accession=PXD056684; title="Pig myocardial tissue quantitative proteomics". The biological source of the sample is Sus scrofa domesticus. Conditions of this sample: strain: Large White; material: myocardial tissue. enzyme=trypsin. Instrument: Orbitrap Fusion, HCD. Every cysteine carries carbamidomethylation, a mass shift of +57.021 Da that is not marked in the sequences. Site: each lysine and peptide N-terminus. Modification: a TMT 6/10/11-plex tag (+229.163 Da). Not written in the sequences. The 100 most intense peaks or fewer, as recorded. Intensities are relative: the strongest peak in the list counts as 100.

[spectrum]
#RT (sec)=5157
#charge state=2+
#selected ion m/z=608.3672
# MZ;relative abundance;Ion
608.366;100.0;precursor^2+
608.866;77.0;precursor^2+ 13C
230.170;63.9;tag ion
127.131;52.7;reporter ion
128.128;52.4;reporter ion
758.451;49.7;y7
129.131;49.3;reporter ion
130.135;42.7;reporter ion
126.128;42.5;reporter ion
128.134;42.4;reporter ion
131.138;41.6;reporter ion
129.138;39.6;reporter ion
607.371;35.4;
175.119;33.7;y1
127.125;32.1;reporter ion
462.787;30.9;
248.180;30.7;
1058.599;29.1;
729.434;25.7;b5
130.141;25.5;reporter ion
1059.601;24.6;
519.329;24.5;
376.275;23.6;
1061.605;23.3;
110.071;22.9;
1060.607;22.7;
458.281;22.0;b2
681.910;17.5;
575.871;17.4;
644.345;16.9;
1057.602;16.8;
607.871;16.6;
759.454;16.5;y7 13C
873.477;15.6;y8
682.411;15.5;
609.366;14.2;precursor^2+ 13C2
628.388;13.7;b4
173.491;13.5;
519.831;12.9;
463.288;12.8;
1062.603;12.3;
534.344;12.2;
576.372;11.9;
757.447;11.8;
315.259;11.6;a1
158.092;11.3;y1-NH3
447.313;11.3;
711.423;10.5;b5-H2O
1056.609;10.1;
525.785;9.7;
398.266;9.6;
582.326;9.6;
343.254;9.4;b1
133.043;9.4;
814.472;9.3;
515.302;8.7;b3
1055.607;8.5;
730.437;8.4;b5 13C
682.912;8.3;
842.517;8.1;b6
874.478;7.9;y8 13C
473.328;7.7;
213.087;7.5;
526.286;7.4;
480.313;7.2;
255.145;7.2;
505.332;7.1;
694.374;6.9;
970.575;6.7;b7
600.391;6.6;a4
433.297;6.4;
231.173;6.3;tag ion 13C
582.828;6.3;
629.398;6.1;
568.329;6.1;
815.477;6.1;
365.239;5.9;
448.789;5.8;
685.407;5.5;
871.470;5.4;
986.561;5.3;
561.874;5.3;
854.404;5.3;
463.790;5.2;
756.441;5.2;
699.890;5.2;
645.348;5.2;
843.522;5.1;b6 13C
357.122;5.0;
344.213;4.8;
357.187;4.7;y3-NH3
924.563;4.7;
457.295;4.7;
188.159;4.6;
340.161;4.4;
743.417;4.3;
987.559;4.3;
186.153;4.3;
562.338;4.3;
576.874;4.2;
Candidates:
* IDGITIQAR | very high
Modified residues: only the fixed ones
Chemical formula: C50[13C]4H95N14[15N]O16
Calculated monoisotopic mass: 1214.7186 Da
Intensity explained: 57%
Bonds covered: 8 of 8
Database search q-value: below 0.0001
Species: Sus scrofa
Likely co-fragmented peptide: VEADVAGHGQEVLIR [z=3] - y5 629.398, b4 644.345, b5 743.417, y7 814.472, b7 871.470